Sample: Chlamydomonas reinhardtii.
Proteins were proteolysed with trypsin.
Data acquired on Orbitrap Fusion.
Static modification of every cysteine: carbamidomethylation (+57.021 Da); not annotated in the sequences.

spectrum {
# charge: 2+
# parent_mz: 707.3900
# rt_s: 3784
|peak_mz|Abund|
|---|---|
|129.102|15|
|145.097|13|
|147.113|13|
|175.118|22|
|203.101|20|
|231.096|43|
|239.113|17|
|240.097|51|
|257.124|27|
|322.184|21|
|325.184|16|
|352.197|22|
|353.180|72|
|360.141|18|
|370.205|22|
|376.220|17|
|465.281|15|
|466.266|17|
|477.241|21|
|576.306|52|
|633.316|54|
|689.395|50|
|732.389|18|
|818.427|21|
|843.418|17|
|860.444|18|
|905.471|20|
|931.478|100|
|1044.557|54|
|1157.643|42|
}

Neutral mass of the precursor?
First m/z − 1.00728, then × 2: 1412.765 Da.

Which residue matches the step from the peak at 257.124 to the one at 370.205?
Delta = 113.081; match: leucine or isoleucine (L/I) (residue mass 113.084).

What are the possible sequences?
QQLIAQVGAESAAK, 99%

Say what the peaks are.
931.478: y10
353.180: b3-NH3
633.316: y7
1044.557: y11
576.306: y6
240.097: b2-NH3
1157.643: y12
257.124: b2
352.197: b3-H2O
370.205: b3
732.389: y8
860.444: y9
239.113: b2-H2O
843.418: y9-NH3
376.220: y4
466.266: b4-NH3
129.102: y1-H2O
465.281: b4-H2O
147.113: y1

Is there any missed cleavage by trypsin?
None present.

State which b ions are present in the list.
b2 and b3.